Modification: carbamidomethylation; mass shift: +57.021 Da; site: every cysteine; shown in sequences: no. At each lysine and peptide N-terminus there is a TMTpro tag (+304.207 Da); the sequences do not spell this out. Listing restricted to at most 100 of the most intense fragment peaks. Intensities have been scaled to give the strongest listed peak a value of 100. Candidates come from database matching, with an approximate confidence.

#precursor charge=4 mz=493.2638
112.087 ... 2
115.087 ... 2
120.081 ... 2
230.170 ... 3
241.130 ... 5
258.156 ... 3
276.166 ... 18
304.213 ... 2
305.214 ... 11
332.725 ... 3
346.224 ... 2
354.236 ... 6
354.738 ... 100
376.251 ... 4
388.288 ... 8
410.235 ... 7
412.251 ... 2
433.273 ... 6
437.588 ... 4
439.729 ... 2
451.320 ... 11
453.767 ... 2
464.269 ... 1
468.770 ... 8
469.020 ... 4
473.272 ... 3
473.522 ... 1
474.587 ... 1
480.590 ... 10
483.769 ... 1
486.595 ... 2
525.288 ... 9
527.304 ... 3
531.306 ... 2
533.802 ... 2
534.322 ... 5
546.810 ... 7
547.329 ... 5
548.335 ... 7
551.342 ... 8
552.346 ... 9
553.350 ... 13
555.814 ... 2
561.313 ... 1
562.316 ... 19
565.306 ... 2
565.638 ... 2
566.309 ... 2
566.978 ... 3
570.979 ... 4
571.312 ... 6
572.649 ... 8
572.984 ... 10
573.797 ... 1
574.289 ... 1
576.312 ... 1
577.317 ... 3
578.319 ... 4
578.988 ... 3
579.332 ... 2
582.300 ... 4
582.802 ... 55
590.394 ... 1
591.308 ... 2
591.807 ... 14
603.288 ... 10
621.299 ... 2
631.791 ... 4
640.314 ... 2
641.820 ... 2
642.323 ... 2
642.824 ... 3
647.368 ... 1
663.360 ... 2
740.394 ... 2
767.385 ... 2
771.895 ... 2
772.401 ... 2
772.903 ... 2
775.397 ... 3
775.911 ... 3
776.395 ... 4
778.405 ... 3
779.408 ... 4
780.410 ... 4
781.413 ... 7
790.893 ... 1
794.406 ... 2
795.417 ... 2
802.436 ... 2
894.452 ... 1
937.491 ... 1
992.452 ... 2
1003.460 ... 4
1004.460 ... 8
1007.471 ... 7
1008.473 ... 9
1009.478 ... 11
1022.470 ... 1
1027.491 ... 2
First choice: AGETRFT[Phospho]DTRK, probability 99%
Modified residues: phosphorylation on T7; Calculated mass: 1969.0279 Da; Backbone bonds with an ion: 10 of 10; Species: Homo sapiens; Order taken from the database: none
Peaks accounted for: 112.087: Imm-R-17, 120.081: Imm-F, 258.156: int. TR, 304.213: y2^2, 305.214: whole tag, 346.224: y3-17^2, 354.738: y3^2, 376.251: b1, 410.235: b5^2, 412.251: y4^2, 433.273: b2, 451.320: y1, 453.767: y5-98^2, 468.770: p-98^4, 469.020: p-98^4 iso1, 483.769: b6^2, 525.288: b7-98^2, 527.304: y6-98^2, 534.322: a3, 562.316: b3, 582.802: b8-98^2, 590.394: y2-17, 631.791: b8^2, 663.360: b4, 802.436: b5-17

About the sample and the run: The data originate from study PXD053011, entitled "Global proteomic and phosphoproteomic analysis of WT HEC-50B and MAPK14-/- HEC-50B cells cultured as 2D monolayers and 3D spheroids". Sampled organism(s): Homo sapiens. Experimental condition: strain: HEC-50B; material: cells; time: 12 days culture; extract: phosphopeptides (Fe-NTA enrichment); mixed conditions: wild type and MAPK14 knockout, 2D monolayer and 3D spheroid; fraction: 1. Digestion: trypsin. Tandem mass spectra were obtained on Orbitrap Exploris 480 by means of HCD fragmentation.